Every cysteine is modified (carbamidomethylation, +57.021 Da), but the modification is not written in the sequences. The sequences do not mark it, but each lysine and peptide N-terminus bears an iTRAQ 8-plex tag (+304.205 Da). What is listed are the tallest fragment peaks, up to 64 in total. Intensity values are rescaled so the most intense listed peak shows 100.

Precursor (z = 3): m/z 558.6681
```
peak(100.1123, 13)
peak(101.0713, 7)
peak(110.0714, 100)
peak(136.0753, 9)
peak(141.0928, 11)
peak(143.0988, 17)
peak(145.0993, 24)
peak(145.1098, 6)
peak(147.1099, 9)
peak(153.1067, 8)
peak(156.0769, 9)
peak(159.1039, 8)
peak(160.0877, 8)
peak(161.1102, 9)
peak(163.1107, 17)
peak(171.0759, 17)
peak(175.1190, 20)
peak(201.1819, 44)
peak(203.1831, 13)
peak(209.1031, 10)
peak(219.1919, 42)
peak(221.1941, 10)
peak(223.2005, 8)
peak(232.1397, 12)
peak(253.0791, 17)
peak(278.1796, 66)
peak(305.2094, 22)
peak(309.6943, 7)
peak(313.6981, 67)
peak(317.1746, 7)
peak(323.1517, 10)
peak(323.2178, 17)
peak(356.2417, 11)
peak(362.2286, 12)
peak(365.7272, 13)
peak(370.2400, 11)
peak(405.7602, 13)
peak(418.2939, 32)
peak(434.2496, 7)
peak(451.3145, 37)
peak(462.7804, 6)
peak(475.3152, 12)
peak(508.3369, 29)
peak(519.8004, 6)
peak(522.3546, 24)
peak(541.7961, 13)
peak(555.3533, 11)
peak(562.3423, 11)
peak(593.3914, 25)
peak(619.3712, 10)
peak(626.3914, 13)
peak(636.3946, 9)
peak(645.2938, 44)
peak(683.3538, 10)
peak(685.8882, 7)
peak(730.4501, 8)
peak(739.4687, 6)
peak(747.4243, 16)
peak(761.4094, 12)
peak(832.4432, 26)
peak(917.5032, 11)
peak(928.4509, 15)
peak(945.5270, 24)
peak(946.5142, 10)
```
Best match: IHAIANNQGK
Match probability: 0.99
Modifications: only the fixed ones; Error: -0.6 ppm; Share of listed intensity explained: 39%; Bond coverage: 9 of 9; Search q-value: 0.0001; From protein: Ubiquitin carboxyl-terminal hydrolase (C7M84_021681, A0A3R7LP93); Residues: 58-67; Organism: Penaeus vannamei; Measured neutral mass: 1672.982 Da; Stretches of unproven order: none
Assignments:
451.3145,y1
508.3369,y2
636.3946,y3
418.2939,b1
555.3533,b2
278.1796,b2^2+
626.3914,b3
313.6981,b3^2+
739.4687,b4
370.2400,b4^2+
405.7602,b5^2+
462.7804,b6^2+
519.8004,b7^2+
619.3712,y3-17
101.0713,Imm-Q
110.0714,Imm-H
305.2094,intact tag

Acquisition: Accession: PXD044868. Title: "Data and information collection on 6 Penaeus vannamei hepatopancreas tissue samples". The sample comes from Penaeus vannamei. The proteins underwent trypsin digestion. Instrument: Q Exactive HF.